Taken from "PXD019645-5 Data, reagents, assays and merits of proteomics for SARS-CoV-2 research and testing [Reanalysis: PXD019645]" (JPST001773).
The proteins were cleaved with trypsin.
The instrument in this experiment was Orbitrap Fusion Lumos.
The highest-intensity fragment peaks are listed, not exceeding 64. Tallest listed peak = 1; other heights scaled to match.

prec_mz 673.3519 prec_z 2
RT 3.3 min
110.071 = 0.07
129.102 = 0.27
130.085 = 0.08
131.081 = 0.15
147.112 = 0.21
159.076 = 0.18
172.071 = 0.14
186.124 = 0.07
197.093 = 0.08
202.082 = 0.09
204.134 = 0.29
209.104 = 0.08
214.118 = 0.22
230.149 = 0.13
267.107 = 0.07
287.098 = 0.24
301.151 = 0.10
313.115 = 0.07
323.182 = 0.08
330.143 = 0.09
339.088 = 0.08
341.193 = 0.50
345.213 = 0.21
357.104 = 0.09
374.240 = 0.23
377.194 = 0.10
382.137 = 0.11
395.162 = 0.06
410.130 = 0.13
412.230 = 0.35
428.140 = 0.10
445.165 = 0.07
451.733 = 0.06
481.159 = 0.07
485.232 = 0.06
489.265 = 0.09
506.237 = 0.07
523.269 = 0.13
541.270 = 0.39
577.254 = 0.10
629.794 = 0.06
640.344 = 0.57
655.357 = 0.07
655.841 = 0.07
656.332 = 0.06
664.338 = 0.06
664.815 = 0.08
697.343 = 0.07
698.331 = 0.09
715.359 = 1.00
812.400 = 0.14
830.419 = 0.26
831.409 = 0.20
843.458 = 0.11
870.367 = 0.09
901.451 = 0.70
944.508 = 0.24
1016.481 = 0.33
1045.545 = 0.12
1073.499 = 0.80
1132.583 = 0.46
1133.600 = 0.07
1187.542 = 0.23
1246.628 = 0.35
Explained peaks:
147.112: y1+
374.240: y4+
489.265: y5+
715.359: y7+
843.458: y8+
944.508: y9+
1045.545: y10+
1132.583: y11+
1246.628: y12+
214.118: b2+
301.151: b3+
129.102: y1-H2O+
130.085: y1-NH3+
697.343: y7-H2O+
698.331: y7-NH3+
197.093: b2-NH3+
485.232: b5-H2O+
506.237: b10-H2O++
186.124: a2+
664.338: prec-H2O++
Call: VNSTTKPEDGGLK (prob. 95%)
Chemical formula: C56H96N16O22; Share of listed intensity explained: 33%; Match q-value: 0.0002